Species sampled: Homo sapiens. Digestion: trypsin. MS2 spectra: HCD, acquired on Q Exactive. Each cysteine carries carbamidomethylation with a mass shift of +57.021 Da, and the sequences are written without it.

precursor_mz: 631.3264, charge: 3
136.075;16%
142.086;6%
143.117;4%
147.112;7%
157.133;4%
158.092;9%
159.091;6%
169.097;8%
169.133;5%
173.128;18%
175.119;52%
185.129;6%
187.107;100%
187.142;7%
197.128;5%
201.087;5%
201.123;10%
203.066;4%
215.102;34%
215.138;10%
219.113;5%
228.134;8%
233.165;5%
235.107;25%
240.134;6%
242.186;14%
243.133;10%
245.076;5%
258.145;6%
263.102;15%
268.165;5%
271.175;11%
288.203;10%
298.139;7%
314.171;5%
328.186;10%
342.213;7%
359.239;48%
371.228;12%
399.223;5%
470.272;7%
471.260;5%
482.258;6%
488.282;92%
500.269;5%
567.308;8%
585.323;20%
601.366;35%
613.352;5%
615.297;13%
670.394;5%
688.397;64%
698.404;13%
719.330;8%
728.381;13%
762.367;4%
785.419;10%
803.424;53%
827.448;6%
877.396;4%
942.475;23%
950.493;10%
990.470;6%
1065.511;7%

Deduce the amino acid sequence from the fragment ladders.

Precursor neutral mass is 1890.957 Da (m/z 631.3264, charge state 3+).

y series, C-terminal end first, starting from the mass of water plus a proton (19.018):
y1 175.119: +156.101 = R
y2 288.203: +113.084 = L/I
y3 359.239: +71.036 = A
y4 488.282: +129.043 = E
y5 601.366: +113.084 = L/I
y6 688.397: +87.031 = S
y7 803.424: +115.027 = D
y8 950.493: +147.069 = F
y9 1065.511: +115.018 = D
Remainder from the last y ion to MH+: 826.45 = an unread stretch

Take a proton (1.007) as the start and read the b series from the N-terminus:
b2 215.102: +214.095 = a gap that may be D + V (this step gives no order)
b3 328.186: +113.084 = L/I
b5 585.323: +257.137 = a gap that may be E + K, or R + T (this step gives no order)
b6 698.404: +113.081 = L/I
b7 827.448: +129.044 = E
b8 942.475: +115.027 = D

Sequence with mass gaps: [214.095]L[257.137]LEDFDSLEALR. L = Leu or Ile.

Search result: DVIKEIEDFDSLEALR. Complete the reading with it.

- DV: calculated 214.095, observed 214.095
- KE: calculated 257.138, observed 257.137
The peptide's calculated mass is 1890.957 Da.

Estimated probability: 99%
Peak assignments:
- 157.133: int AL-CO
- 158.092: y1-NH3
- 173.128: int SL-CO
- 175.119: y1
- 185.129: int AL
- 187.107: a2
- 201.087: int EA
- 201.123: int SL
- 203.066: int DS
- 215.102: b2
- 215.138: int EI-CO
- 235.107: int DF-CO
- 240.134: int KE-H2O
- 242.186: int IK
- 243.133: int EI
- 245.076: int ED
- 258.145: int KE
- 263.102: int DF
- 271.175: y2-NH3
- 288.203: y2
- 314.171: int LEA
- 328.186: b3
- 342.213: y3-NH3
- 359.239: y3
- 371.228: int IKE
- 470.272: y4-H2O
- 471.260: y4-NH3
- 488.282: y4
- 500.269: int KEIE
- 567.308: b5-H2O
- 585.323: b5
- 601.366: y5
- 688.397: y6
- 698.404: b6
- 785.419: y7-H2O
- 803.424: y7
- 827.448: b7
- 942.475: b8
- 950.493: y8
- 1065.511: y9